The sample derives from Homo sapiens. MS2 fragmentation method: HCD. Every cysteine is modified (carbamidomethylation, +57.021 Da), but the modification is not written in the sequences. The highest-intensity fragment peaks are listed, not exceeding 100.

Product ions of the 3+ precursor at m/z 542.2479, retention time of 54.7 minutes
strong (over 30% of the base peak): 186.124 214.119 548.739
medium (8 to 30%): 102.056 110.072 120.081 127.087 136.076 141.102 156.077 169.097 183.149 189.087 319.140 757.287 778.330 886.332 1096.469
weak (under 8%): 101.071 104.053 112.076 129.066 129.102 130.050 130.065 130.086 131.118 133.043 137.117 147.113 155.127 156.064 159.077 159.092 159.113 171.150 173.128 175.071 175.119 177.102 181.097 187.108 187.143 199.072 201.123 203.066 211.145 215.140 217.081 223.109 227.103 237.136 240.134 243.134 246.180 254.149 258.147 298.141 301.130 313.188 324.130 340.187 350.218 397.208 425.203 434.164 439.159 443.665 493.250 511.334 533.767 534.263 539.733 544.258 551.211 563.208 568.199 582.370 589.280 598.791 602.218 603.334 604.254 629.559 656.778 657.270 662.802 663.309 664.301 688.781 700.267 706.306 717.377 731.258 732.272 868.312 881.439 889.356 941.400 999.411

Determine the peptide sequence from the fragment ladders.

The precursor ion at m/z 542.2479 carries charge 3+, so its neutral mass is 1623.722 Da.

y ladder (C-terminus first), start = water + proton (19.018):
y1 156.077: +137.059 = H
y2 319.140: +163.063 = Y
y3 434.164: +115.024 = D
y4 563.208: +129.044 = E
y5 700.267: +137.059 = H
y6 757.287: +57.020 = G
y7 886.332: +129.045 = E
y8 999.411: +113.079 = L/I
y9 1096.469: +97.058 = P
The whole peptide (MH+) lies 528.26 above the last y ion, matching a stretch that the mass alone does not identify

b ions in order from the N-terminus, measured from a proton (1.007):
b2 214.119: +213.112 = a gap (could be G + R, or N + V, in either order)
b3 313.188: +99.069 = V

b 313.188 plus y 1096.469 differs from the neutral mass plus two protons by 216.08 = a gap (could be D + T, or E + S, in either order)

That gives {213.112}V{216.08}PLEGHEDYH; these steps do not settle the rest. Read L as L or I.

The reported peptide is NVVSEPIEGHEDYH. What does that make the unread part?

- NV: calculated 213.111, observed 213.112
- SE: calculated 216.075, observed 216.08
Whole peptide: calculated 1623.717 Da, measured 1623.722.

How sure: confident, 99%
What each peak is: 102.056 immonium E; 110.072 immonium H; 136.076 immonium Y; 156.077 y1; 159.113 internal-VS-CO; 169.097 internal-VS-H2O; 183.149 internal-PI-CO; 186.124 a2; 187.108 internal-VS; 189.087 internal-SE-CO; 199.072 internal-SE-H2O; 211.145 internal-PI; 214.119 b2; 215.140 internal-IE-CO; 217.081 internal-SE; 227.103 internal-EP; 243.134 internal-IE; 301.130 y2-H2O; 313.188 b3; 319.140 y2; 324.130 internal-EGH; 340.187 internal-EPI; 397.208 internal-PIEG; 434.164 y3; 439.159 internal-GHED; 443.665 y7++; 534.263 internal-PIEGH; 539.733 y9-H2O++; 548.739 y9++; 563.208 y4; 604.254 y10-H2O++; 656.778 y11++; 663.309 internal-PIEGHE; 700.267 y5; 706.306 y12++; 757.287 y6; 868.312 y7-H2O; 886.332 y7; 999.411 y8; 1096.469 y9